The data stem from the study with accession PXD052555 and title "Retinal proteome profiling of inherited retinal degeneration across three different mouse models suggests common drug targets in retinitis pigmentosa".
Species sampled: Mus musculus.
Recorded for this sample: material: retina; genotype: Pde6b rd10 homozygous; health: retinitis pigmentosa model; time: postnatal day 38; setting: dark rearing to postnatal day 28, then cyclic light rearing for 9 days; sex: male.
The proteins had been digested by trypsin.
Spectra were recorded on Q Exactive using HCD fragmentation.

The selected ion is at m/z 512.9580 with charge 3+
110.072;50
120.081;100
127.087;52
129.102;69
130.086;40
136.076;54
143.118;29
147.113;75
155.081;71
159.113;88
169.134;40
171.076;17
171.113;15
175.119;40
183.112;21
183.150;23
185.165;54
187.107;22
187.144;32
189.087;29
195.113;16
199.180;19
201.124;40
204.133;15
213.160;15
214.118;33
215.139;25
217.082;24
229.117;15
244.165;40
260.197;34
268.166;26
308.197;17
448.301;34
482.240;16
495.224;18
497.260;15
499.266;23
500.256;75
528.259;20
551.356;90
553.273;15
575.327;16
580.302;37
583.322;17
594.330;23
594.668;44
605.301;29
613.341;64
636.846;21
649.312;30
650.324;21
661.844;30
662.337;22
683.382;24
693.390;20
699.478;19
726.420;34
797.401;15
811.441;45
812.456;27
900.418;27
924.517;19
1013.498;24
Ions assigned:
y1 +R: 175.119
y4 +THS: 500.256
y5 +L: 613.341
y6 +L: 726.420
b4: 499.266
b6 +IA: 683.382
b7 +Q: 811.441
b8 +L: 924.517
b4-NH3: 482.240
b5-H2O: 594.330
imm. H: 110.072
Top candidate: INRDIAQLLTHSR
ID confidence: 99%
Modifications: none; Formula: C65H113N23O20; Calculated monoisotopic mass: 1535.8532 Da; Error: -0.7 ppm; Intensity explained: 19%; Bond coverage: 6 of 12; Protein match: Protein SCAI (Scai, Q8C8N2); Taxon: Mus musculus; Measured neutral mass: 1535.852 Da; Residues whose order the peaks leave open: I1-D4, I5-A6, T10-S12